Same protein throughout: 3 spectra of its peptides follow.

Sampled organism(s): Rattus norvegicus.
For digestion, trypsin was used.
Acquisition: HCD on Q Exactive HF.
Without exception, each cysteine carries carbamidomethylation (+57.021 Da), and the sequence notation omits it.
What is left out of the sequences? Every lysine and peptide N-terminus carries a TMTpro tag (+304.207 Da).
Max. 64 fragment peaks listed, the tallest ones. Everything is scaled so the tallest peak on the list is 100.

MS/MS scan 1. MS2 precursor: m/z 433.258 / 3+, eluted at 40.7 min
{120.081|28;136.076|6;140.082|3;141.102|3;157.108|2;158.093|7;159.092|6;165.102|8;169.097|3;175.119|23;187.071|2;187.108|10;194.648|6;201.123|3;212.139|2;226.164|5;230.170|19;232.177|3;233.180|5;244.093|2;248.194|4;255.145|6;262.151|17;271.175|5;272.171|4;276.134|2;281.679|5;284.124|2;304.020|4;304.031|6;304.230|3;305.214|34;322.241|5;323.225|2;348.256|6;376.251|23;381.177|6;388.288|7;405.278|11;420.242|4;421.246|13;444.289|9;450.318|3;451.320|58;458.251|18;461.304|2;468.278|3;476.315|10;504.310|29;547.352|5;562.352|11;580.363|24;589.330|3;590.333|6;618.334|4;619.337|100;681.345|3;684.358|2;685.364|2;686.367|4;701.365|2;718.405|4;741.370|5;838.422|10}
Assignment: AGADVEK, probability 0.98
Fragment ions:
187.071: int. AD
226.164: y1^2+
244.093: int. GAD
281.679: y2-18^2+
305.214: cleaved tag
348.256: a1
376.251: b1
405.278: a2
451.320: y1
476.315: a3
504.310: b3
562.352: y2-18
580.363: y2
619.337: b4
718.405: b5

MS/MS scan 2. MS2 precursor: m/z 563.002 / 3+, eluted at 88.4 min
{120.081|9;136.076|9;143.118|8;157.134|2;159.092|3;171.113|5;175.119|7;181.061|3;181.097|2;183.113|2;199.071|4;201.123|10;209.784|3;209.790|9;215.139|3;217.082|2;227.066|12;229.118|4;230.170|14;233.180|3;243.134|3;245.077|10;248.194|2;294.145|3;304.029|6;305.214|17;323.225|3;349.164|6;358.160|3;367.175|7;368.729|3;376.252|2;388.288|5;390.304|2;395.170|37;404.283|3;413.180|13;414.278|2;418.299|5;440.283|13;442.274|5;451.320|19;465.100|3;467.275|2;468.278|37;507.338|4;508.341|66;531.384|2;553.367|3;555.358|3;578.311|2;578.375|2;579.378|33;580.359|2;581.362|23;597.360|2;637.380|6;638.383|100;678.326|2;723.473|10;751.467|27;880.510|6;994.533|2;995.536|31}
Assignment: YLGIEDLAGK, probability 0.99
Fragment ions:
136.076: imm(Y)
143.118: int. LG-28
171.113: int. LG
201.123: int. DL-28
215.139: int. IE-28
217.082: int. ED-28
227.066: int. ED-18
229.118: int. DL
243.134: int. IE
245.077: int. ED
305.214: cleaved tag
358.160: int. IED
440.283: a1
451.320: y1
468.278: b1
508.341: y2
553.367: a2
579.378: y3
581.362: b2
638.383: b3
723.473: a4
751.467: b4
880.510: b5
995.536: b6

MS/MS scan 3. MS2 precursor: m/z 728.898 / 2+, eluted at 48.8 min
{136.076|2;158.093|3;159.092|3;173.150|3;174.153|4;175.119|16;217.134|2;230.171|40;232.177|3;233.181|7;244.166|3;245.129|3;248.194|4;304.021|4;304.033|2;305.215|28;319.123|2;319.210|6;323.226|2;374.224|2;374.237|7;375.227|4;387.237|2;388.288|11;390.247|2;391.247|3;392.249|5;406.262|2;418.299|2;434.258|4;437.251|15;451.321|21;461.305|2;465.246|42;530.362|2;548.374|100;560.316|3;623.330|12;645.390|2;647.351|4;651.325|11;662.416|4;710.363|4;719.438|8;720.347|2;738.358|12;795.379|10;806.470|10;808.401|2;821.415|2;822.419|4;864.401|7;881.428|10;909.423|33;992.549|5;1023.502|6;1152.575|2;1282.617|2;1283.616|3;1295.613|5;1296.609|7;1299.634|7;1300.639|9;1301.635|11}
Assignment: CWSGNPK, probability 0.99
Fragment ions:
159.092: imm(W)
305.215: cleaved tag
437.251: a1
451.321: y1
465.246: b1
530.362: y2-18
548.374: y2
623.330: a2
645.390: y3-17
651.325: b2
662.416: y3
710.363: a3
719.438: y4
720.347: b3-18
738.358: b3
795.379: b4
806.470: y5
881.428: a5
909.423: b5
992.549: y6

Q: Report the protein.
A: Urocanate hydratase (Uroc1, D3ZIC2).

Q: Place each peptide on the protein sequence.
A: YLGIEDLAGK (233-242), AGADVEK (414-420), CWSGNPK (635-641).

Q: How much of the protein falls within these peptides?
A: 24 of the 676 residues, or 4%.